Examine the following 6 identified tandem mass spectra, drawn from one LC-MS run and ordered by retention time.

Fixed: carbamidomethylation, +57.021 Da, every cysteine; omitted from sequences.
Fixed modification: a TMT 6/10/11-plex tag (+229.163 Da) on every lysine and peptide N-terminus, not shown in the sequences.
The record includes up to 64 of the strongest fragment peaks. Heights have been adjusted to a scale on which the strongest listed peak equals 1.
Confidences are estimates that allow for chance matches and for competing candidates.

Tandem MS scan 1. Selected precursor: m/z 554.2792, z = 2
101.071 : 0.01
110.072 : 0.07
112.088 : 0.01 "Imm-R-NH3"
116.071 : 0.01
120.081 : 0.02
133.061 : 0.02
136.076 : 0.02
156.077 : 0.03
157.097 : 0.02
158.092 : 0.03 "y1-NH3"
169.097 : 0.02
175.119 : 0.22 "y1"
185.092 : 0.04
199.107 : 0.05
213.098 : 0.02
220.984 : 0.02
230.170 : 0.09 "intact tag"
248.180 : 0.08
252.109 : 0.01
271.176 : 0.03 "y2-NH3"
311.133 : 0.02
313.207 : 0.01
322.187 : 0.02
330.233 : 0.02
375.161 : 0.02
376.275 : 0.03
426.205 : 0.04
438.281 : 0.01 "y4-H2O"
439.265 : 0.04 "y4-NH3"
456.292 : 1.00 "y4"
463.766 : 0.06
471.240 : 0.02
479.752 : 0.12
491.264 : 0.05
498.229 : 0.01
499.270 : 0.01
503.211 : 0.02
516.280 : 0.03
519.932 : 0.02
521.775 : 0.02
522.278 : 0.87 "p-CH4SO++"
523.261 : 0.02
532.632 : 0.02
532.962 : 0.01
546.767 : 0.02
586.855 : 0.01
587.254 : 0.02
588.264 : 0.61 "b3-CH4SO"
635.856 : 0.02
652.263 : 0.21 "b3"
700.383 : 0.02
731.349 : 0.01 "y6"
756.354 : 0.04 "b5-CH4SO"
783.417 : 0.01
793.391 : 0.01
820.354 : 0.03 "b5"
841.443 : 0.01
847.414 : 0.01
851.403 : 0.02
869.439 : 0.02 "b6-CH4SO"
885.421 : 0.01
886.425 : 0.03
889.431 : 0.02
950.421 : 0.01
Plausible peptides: {"M[Oxidation]CDPAIR": "95%"}
Chemical formula: C42[13C]4H79N12[15N]O14S2
Mass error: +2.1 ppm

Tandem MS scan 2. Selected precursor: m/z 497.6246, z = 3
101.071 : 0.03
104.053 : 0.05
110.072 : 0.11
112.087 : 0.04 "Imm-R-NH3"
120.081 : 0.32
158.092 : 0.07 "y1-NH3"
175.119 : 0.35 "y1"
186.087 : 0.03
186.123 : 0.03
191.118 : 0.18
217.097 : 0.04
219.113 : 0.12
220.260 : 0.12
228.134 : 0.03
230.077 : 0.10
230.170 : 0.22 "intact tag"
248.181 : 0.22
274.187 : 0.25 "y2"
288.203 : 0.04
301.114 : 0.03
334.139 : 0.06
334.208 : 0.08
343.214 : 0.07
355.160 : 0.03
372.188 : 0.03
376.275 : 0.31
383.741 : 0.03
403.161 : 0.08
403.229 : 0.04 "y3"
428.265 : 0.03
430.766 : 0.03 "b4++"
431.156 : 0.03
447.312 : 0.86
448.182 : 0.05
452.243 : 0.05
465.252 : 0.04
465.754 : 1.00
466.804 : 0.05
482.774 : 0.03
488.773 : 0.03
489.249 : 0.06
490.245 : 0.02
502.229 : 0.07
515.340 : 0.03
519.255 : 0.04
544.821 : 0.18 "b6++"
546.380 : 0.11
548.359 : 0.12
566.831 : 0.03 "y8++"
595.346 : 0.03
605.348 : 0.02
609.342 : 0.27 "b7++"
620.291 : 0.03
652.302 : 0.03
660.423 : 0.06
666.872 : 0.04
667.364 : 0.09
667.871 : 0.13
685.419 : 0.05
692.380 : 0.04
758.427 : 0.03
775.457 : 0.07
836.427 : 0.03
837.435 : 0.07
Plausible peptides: {"EKGSIDEVR": "99%"}
Chemical formula: C58[13C]8H113N15[15N]2O21
Mass error: +0.9 ppm
Protein's organism: Oceanidesulfovibrio marinus
Likely co-fragmented peptide: DGSMTGQQVAVHTAK, charge 4, m/z 497.77; its peaks: y1 376.275, y2 447.312, b3 489.249, y3 548.359, b4 620.291, y4 685.419

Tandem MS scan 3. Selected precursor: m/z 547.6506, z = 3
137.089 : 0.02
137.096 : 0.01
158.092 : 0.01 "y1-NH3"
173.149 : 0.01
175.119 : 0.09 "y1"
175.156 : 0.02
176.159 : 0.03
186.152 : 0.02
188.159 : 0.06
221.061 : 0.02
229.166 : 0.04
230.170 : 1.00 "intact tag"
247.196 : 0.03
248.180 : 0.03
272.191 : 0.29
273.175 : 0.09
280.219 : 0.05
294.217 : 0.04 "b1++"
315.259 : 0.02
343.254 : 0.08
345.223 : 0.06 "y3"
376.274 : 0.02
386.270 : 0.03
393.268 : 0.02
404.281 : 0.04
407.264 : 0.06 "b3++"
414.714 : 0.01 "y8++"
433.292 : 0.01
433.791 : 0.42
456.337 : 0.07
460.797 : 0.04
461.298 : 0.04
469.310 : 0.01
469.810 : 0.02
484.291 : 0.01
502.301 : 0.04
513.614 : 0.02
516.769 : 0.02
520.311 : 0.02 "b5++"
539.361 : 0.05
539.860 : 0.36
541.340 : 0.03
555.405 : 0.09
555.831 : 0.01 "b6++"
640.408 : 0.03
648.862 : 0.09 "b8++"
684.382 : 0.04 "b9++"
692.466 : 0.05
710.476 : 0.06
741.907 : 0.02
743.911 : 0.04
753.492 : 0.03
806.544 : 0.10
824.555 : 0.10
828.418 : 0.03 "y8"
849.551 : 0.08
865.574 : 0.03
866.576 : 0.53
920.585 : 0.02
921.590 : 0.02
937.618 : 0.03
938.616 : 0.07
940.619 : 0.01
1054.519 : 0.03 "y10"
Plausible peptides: {"KPEPEAADAVR": "90%"}
Chemical formula: C66[13C]8H123N17[15N]2O22
Mass error: +0.0 ppm
Protein's organism: Oceanidesulfovibrio marinus

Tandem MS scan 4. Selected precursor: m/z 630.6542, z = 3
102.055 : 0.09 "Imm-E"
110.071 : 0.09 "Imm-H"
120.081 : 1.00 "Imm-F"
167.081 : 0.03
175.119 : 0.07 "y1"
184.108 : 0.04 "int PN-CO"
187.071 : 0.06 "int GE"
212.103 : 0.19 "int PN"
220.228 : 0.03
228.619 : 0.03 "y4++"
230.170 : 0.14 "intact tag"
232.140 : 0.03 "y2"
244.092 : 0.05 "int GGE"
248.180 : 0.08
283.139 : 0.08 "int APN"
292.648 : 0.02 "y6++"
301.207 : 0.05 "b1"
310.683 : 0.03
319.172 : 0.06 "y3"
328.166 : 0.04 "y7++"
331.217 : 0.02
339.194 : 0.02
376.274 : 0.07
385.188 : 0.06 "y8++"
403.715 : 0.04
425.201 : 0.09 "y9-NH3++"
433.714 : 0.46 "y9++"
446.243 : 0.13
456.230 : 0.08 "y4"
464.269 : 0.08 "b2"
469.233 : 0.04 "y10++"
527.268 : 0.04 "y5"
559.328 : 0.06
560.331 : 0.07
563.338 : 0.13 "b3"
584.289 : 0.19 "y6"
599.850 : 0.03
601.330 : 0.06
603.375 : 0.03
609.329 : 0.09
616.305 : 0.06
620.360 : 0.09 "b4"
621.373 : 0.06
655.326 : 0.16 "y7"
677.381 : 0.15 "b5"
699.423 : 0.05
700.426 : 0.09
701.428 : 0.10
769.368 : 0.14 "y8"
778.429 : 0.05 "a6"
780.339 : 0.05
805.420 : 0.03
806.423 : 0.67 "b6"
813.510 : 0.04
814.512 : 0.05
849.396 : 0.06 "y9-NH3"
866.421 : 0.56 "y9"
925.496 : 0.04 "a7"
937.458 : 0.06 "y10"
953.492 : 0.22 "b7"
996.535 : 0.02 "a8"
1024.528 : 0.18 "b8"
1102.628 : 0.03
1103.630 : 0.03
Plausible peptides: {"AYVGGEFAPNAGAHSGR": "99%"}
Chemical formula: C80[13C]4H125N24[15N]O25
Mass error: +1.3 ppm
Protein's organism: Oceanidesulfovibrio marinus

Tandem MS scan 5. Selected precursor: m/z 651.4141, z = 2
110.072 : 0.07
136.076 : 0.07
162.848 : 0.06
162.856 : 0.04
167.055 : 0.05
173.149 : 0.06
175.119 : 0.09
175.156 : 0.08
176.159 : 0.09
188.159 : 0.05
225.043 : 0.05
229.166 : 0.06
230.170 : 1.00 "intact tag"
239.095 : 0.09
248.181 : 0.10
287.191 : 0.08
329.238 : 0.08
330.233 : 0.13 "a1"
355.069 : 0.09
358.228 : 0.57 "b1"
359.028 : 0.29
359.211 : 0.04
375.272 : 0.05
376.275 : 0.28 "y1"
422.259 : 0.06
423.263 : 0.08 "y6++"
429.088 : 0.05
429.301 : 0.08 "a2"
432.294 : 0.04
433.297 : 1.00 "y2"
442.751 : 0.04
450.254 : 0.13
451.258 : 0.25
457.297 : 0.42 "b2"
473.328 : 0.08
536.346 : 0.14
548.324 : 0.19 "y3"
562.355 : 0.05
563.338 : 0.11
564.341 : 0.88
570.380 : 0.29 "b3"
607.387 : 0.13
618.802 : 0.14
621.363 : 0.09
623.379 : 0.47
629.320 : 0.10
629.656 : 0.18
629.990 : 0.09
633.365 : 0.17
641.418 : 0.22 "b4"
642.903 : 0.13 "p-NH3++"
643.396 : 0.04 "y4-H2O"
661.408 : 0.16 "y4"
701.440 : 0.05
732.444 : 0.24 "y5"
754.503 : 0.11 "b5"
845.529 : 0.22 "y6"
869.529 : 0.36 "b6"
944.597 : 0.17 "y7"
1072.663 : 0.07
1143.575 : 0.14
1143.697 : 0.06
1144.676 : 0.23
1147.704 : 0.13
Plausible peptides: {"QVLALDGK": "99%"}
Chemical formula: C53[13C]8H106N12[15N]2O16
Mass error: +1.2 ppm

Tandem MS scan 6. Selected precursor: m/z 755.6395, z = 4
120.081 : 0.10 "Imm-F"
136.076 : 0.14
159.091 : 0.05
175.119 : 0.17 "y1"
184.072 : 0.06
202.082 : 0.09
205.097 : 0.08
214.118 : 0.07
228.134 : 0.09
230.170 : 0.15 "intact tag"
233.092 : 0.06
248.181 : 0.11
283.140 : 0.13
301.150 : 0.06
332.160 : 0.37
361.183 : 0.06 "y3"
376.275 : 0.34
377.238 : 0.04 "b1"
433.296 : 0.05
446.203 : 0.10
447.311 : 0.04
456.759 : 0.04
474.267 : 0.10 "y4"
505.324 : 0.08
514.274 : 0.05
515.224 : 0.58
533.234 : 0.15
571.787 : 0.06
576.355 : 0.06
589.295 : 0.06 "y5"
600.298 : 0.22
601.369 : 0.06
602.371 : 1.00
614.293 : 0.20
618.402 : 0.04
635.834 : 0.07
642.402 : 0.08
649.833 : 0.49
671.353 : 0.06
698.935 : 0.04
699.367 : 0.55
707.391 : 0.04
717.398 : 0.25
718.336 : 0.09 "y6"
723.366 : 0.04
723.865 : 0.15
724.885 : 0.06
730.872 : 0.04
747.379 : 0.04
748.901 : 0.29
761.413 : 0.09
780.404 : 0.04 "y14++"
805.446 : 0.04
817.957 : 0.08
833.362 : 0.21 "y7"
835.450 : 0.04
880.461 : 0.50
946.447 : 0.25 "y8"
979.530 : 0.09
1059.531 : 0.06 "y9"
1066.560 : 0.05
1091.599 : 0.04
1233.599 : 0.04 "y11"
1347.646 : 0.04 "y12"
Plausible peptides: {"FQPM[Oxidation]VQDNGVVVINSSLIDEDLADR": "90%"}
Chemical formula: C127[13C]4H212N33[15N]O45S
Mass error: +3.9 ppm
Protein's organism: Oceanidesulfovibrio marinus

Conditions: In terms of species, the sample is from Oceanidesulfovibrio marinus. Recorded for this sample: run type: fraction series; strain: CS1; material: cells. Protein digestion was performed with trypsin. Note that the data were acquired on Q Exactive Plus with HCD fragmentation.